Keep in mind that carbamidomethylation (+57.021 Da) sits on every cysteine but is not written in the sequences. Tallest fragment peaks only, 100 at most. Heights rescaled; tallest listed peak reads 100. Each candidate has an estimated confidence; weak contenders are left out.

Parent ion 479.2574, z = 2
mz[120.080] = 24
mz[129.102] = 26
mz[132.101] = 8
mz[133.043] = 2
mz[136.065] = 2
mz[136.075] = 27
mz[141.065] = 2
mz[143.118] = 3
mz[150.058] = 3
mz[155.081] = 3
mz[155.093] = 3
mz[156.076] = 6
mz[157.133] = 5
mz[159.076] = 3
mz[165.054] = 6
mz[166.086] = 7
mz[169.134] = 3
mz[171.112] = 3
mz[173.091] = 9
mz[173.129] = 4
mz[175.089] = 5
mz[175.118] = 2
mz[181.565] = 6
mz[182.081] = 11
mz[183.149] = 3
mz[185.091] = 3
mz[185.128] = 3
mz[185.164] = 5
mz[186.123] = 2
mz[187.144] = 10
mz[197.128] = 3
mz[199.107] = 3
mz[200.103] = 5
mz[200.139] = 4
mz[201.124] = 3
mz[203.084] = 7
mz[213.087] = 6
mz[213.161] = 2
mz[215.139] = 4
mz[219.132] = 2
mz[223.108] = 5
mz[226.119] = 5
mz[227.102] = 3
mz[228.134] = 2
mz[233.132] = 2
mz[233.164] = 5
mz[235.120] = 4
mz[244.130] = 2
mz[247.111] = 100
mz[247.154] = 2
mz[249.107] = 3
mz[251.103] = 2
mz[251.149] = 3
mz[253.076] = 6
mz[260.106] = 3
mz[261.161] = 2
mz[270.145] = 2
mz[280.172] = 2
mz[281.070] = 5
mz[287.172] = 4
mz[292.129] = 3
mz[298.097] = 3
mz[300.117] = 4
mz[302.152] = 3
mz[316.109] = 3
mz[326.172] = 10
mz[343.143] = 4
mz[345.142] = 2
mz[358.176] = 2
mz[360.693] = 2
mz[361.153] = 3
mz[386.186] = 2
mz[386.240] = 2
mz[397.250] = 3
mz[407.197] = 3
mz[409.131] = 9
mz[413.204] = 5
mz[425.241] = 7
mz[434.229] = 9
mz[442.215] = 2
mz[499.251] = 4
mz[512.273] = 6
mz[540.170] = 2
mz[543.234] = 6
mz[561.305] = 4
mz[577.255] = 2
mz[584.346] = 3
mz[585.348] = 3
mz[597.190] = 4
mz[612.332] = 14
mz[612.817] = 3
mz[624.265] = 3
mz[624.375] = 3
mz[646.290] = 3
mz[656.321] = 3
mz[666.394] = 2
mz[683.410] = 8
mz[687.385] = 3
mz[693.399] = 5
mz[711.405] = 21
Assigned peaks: 247.111 y2, 711.405 b7, 612.332 b6, 326.172 internal PDL, 683.410 a7, 425.241 internal PDLV, 693.399 b7-H2O, 413.204 internal SPDL, 499.251 b5, 200.139 b2, 287.172 b3, 300.117 internal SPD, 150.058 y1, 270.145 b3-NH3
Top candidate: KASPDLVPM
Probability correct: 0.99
Modifications: none
Calculated monoisotopic mass: 956.5001 Da
Mass error: +0.1 ppm
Share of listed intensity explained: 32%
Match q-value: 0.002
Protein's organism: Homo sapiens
Cleavage: one end was not made by the enzyme

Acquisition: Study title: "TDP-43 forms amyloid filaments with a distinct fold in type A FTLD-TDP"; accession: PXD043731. The sample under study is from Homo sapiens. The study determines cryo-EM structures of assembled TDP-43 filaments from prefrontal cortex of individuals with type A FTLD-TDP. Mass spectrometry of the sarkosyl-insoluble, pronase-treated filament fraction was used to identify post-translational modifications of assembled TDP-43. The two runs are STAGE-tip fractions of chymotryptic digests; there is no control group. Proteolysis: chymotrypsin. Data were collected with HCD fragmentation on Orbitrap Eclipse.